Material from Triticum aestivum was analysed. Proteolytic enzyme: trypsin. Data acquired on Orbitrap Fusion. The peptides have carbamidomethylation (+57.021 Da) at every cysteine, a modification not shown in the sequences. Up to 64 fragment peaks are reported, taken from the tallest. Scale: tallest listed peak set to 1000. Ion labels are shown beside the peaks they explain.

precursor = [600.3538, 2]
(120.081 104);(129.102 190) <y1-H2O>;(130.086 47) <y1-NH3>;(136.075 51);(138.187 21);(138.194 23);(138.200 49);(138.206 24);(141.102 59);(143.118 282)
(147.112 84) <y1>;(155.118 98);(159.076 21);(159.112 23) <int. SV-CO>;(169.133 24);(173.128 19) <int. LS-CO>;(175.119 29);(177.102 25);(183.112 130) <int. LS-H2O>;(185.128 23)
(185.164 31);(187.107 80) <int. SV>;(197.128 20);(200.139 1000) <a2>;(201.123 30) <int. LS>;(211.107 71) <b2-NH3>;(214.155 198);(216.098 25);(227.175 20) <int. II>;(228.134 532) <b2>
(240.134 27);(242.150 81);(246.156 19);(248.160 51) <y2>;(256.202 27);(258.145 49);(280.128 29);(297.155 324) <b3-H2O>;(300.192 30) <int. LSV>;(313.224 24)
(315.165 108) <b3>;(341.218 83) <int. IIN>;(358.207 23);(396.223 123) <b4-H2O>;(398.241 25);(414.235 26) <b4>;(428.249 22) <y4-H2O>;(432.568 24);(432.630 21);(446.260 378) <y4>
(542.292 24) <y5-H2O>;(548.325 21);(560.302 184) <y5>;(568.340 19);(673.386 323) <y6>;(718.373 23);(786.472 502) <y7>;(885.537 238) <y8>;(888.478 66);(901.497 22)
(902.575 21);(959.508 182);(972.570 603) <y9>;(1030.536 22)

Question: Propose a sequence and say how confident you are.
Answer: NLSVIINPTTK
Posterior probability: 99%

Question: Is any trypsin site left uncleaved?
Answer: No site was missed.